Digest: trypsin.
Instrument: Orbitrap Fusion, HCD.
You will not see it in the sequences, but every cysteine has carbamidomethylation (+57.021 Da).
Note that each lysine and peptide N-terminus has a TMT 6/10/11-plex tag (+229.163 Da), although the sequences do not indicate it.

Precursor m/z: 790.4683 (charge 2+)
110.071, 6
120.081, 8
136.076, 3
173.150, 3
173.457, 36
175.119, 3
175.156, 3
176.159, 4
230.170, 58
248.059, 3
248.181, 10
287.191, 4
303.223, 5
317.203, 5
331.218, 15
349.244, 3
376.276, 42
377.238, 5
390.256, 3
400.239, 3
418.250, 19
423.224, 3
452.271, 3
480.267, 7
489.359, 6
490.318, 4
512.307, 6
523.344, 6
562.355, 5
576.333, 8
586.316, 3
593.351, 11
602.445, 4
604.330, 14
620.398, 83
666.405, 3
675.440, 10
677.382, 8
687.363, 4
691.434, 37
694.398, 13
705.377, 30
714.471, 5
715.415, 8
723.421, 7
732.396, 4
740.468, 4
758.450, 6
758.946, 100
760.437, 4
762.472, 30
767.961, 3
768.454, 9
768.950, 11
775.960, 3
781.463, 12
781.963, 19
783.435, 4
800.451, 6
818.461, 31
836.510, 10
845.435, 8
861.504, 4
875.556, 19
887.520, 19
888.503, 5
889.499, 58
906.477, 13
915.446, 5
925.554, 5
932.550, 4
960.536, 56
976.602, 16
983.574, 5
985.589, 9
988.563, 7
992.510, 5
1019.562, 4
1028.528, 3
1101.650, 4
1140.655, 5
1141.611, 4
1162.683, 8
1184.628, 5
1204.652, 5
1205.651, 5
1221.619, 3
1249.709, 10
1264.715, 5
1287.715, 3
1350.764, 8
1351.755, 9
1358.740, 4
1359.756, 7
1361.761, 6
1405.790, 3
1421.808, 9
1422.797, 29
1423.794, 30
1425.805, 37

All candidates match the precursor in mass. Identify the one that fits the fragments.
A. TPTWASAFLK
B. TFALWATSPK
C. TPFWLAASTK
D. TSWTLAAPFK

Best fit: D
For the b and y ions, the match counts are 5 for A, 4 for B, 4 for C and 17 for D.

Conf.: very high
Ion assignments: 120.081 is imm F | 230.170 is tag ion | 303.223 is a1 | 331.218 is b1 | 376.276 is y1 | 390.256 is a2 | 400.239 is b2-H2O | 418.250 is b2 | 523.344 is y2 | 576.333 is a3 | 586.316 is b3-H2O | 604.330 is b3 | 620.398 is y3 | 677.382 is a4 | 687.363 is b4-H2O | 691.434 is y4 | 705.377 is b4 | 762.472 is y5 | 781.463 is precursor-H2O^2+ | 781.963 is precursor-H2O^2+ M+1 | 800.451 is b5-H2O | 818.461 is b5 | 861.504 is a6 | 875.556 is y6 | 889.499 is b6 | 960.536 is b7 | 976.602 is y7 | 1162.683 is y8 | 1204.652 is b9 | 1205.651 is b9 M+1 | 1249.709 is y9